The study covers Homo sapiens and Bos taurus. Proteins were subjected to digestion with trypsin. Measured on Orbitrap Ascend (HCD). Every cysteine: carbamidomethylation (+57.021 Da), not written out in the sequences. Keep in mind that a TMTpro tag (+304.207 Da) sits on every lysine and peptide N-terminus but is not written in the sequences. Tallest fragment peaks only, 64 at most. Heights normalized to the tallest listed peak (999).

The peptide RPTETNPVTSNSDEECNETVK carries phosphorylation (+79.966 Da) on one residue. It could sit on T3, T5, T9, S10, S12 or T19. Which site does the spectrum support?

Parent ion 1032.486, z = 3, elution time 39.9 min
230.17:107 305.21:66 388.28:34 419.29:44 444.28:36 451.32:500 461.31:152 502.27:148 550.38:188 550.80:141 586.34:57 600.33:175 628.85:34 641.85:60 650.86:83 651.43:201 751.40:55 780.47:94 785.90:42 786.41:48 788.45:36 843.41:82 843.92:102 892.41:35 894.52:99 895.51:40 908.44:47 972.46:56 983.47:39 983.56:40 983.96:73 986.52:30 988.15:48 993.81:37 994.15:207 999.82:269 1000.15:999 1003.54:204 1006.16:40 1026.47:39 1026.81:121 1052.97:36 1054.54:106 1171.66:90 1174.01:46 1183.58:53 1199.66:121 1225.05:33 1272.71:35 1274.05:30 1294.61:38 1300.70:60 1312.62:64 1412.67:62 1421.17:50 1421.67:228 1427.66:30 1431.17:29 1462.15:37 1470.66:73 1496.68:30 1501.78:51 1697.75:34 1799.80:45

The site that agrees with b11²⁺ at 751.40 and b11 at 1501.78 is S12 and not S10. For b9²⁺ at 650.86, b11²⁺ at 751.40 and b9 at 1300.70, S12 gives a match and placement on T9 gives none. Modification at S12 explains b6²⁺ at 502.27, b8²⁺ at 600.33 and b6 at 1003.54; modification at T5 does not. S12 carries the modification: RPTETNPVTSNS(+79.97)DEECNETVK.

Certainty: near certain
Ions assigned: 305.21 -> whole tag, 451.32 -> y1, 461.31 -> b1, 502.27 -> b6²⁺, 550.38 -> y2, 550.80 -> b7²⁺, 600.33 -> b8²⁺, 641.85 -> b9-H2O²⁺, 650.86 -> b9²⁺, 651.43 -> y3, 751.40 -> b11²⁺, 780.47 -> y4, 785.90 -> b12-H3PO4²⁺, 786.41 -> b12-H3PO4²⁺ isotope, 788.45 -> b4, 843.41 -> b13-H3PO4²⁺, 843.92 -> b13-H3PO4²⁺ isotope, 892.41 -> b13²⁺, 894.52 -> y5, 972.46 -> b15-H3PO4²⁺, 986.52 -> b6-NH3, 999.82 -> precursor-H3PO4³⁺, 1003.54 -> b6, 1026.47 -> precursor-H2O³⁺, 1026.81 -> precursor-NH3³⁺, 1054.54 -> y6, 1171.66 -> a8, 1174.01 -> b18-H3PO4²⁺, 1183.58 -> y7, 1199.66 -> b8, 1272.71 -> a9, 1294.61 -> y8-H2O, 1300.70 -> b9, 1312.62 -> y8, 1427.66 -> y9, 1496.68 -> y10-H3PO4, 1501.78 -> b11, 1697.75 -> y12-H3PO4